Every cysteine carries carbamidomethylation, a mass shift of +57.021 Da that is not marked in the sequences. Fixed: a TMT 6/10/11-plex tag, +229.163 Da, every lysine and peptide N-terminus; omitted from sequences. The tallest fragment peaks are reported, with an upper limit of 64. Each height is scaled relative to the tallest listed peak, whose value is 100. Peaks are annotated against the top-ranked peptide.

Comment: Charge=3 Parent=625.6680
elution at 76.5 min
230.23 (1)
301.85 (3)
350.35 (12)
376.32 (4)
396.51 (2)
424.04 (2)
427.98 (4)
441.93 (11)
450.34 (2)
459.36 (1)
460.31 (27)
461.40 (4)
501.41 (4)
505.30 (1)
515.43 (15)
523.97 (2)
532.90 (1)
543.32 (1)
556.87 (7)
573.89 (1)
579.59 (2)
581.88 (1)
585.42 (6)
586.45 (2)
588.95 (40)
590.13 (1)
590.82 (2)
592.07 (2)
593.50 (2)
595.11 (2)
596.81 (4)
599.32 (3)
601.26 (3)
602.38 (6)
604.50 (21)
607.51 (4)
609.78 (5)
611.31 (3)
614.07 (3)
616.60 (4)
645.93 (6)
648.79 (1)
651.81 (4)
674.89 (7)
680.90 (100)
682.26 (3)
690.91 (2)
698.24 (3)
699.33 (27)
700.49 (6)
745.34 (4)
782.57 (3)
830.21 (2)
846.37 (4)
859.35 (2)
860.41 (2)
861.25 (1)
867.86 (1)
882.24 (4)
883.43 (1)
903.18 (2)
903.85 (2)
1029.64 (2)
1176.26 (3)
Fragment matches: 588.95 is b7++, 699.33 is y4, 515.43 is b6++, 350.35 is y4++, 441.93 is b5++, 700.49 is y4 13C, 602.38 is y3, 585.42 is b3, 645.93 is y8++, 882.24 is b5, 846.37 is y5, 376.32 is y1, 745.34 is b4, 301.85 is y3++, 1029.64 is b6, 586.45 is b3 13C, 883.43 is b5 13C
Best match: LLECHFM[Oxidation]PPEK
Certainty: almost certain, 99%
Other contenders: none found
Modified residues: oxidation on M7
Molecular formula: C79[13C]8H137N17[15N]2O22S2
Calculated mass: 1873.9836 Da
Precursor mass error: -0.8 ppm
Matched intensity: 37%
Bonds covered: 7 of 10
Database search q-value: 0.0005
Protein: MKI67 FHA domain-interacting nucleolar phosphoprotein (NIFK, Q9BYG3)
Position in protein: 115-125
Protein's organism: Homo sapiens
Residues whose order the peaks leave open: L1-E3, P9-E10

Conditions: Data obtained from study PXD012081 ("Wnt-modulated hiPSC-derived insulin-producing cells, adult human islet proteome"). The specimen is from Homo sapiens. The sample: run type: fraction series; material: hiPSC-derived pancreatic endocrine cells and adult pancreatic islets (mixed in TMT pool); extract: basic pH reversed-phase peptide fraction. The enzyme used for digestion was trypsin. Instrument: Orbitrap Fusion, CID. Expect fragment mass errors of up to 0.5 m/z.